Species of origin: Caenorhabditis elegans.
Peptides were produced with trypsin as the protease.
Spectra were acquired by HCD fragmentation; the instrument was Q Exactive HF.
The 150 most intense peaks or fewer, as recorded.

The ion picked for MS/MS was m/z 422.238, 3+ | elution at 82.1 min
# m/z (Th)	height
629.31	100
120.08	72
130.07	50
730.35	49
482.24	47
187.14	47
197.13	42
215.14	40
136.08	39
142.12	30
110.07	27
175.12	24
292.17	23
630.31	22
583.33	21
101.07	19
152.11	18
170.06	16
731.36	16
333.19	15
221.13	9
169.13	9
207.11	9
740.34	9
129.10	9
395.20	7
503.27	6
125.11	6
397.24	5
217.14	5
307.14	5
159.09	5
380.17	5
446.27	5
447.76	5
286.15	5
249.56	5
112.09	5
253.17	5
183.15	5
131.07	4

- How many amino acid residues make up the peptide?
  11 residues long.

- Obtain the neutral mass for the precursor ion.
  1263.692 Da. Working: subtract the proton mass 1.00728 from the m/z, then multiply by 3.

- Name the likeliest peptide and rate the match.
  ELQTPLHIASR
Confidence: almost certain

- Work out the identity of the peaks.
  101.07 (immonium Q), 110.07 (immonium H), 112.09 (immonium R-NH3), 175.12 (y1), 215.14 (a2), 292.17 (y5^2+), 333.19 (y3), 397.24 (y7^2+), 446.27 (y4), 447.76 (y8^2+), 503.27 (y9-NH3^2+), 583.33 (y5)

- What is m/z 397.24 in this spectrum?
  At m/z 397.24 the ion is y7^2+, which denotes the last 7 residues (PLHIASR), charge 2+.

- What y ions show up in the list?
  y1, y3, y4, y5, y7 and y8.

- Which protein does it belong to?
  AO13 ankyrin (unc-44, Q17343), residues 490 to 500.

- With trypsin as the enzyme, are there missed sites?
  The peptide contains none.